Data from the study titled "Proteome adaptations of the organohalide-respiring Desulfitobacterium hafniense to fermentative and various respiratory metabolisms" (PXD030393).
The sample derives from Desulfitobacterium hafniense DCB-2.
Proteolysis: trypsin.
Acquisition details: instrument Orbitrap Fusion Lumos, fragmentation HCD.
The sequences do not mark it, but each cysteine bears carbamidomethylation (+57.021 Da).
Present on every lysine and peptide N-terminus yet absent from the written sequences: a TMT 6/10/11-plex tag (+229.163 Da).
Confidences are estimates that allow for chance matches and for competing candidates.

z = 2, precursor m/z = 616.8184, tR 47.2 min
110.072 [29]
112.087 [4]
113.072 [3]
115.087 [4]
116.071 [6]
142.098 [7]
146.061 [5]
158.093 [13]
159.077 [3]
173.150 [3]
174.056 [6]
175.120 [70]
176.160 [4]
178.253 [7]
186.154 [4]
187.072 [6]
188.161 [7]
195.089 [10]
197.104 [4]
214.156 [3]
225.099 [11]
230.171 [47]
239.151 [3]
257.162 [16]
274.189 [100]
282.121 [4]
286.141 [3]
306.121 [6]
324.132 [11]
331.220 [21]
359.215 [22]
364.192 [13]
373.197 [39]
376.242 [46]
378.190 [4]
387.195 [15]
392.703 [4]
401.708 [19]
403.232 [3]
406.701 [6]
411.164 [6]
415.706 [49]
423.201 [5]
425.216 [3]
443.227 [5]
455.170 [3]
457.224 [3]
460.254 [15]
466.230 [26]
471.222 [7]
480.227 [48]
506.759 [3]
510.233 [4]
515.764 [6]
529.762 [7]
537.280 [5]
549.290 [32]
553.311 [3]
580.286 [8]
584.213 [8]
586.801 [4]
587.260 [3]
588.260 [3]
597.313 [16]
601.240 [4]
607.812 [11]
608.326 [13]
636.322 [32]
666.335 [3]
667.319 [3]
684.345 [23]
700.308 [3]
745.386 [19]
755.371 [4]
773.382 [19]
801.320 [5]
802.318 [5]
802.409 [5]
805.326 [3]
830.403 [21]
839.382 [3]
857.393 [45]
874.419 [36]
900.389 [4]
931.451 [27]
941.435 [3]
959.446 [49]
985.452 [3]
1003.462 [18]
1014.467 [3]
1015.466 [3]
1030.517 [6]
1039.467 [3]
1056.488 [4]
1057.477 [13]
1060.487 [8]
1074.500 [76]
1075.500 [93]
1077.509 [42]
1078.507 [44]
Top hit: EW(+3.99)SHGEVR (0.90)
PTMs: oxidation to kynurenine on W2
Formula: C50[13C]4H82N15[15N]O17
Calculated mass: 1231.6148 Da
Error: +6.0 ppm
Share of listed intensity explained: 61%
Bonds covered: 7 of 7
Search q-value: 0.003
Protein: DNA-directed RNA polymerase subunit beta' (rpoC, Q250N9)
Location: 28-35
Organism: Desulfitobacterium hafniense
Observed mass: 1231.622 Da
Stretches of unproven order: none
Marked peaks: 110.07 [imm. H] | 112.09 [imm. R-NH3] | 158.09 [y1-NH3] | 159.08 [internal GE-CO] | 175.12 [y1] | 187.07 [internal GE] | 195.09 [internal HG] | 197.10 [internal SH-CO] | 225.10 [internal SH] | 230.17 [intact tag] | 257.16 [y2-NH3] | 274.19 [y2] | 282.12 [internal SHG] | 286.14 [internal GEV] | 306.12 [internal HGE-H2O] | 324.13 [internal HGE] | 331.22 [a1] | 359.22 [b1] | 378.19 [b4-H2O++] | 387.20 [b4++] | 403.23 [y3] | 406.70 [b5-H2O++] | 411.16 [internal SHGE] | 415.71 [b5++] | 423.20 [internal HGEV] | 443.23 [y4-NH3] | 460.25 [y4] | 471.22 [b6-H2O++] | 480.23 [b6++] | 529.76 [b7++] | 549.29 [b2] | 580.29 [y5-NH3] | 597.31 [y5] | 607.81 [parent-H2O++] | 608.33 [a3] | 636.32 [b3] | 666.34 [y6-H2O] | 667.32 [y6-NH3] | 684.35 [y6] | 745.39 [a4] | 755.37 [b4-H2O] | 773.38 [b4] | 802.41 [a5] | 830.40 [b5] | 857.39 [y7-NH3] | 874.42 [y7] | 931.45 [a6] | 941.44 [b6-H2O] | 959.45 [b6]